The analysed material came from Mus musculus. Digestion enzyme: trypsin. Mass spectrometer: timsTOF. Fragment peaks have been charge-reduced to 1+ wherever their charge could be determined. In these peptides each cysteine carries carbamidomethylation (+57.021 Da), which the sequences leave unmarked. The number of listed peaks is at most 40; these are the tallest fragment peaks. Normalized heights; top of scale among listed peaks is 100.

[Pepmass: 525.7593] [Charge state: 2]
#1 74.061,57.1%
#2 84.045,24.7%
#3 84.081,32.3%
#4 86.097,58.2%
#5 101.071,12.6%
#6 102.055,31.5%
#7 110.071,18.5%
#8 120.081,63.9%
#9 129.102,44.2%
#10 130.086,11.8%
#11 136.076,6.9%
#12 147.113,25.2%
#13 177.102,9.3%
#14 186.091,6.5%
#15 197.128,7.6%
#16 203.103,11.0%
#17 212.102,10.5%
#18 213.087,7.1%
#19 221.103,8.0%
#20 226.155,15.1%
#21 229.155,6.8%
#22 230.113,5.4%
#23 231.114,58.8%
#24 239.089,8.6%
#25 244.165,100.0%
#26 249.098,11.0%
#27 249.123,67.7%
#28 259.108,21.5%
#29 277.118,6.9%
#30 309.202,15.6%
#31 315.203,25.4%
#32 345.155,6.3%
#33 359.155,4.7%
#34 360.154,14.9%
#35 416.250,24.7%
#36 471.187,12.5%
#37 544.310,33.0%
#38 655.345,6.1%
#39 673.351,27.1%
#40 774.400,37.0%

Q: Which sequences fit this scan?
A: EFTEQTAPK
ID confidence: very strong

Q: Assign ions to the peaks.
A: 147.113 (y1) | 244.165 (y2) | 315.203 (y3) | 416.250 (y4) | 544.310 (y5) | 673.351 (y6) | 774.400 (y7) | 277.118 (b2) | 129.102 (y1-H2O) | 130.086 (y1-NH3) | 226.155 (y2-H2O) | 655.345 (y6-H2O) | 259.108 (b2-H2O) | 360.154 (b3-H2O) | 102.055 (a1) | 249.123 (a2) | 212.102 (int QT-H2O) | 230.113 (int QT) | 359.155 (int TEQ) | 74.061 (immonium T) | 84.045 (immonium E-H2O) | 84.081 (immonium K-NH3) | 101.071 (immonium Q) | 120.081 (immonium F)

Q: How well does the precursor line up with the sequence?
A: With a calculated m/z of 525.7587, the error comes to +1.1 ppm.

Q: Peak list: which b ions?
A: b2.

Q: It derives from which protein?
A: Protein disulfide-isomerase (P4hb, P09103), residues 241 to 249.

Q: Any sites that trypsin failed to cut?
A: None.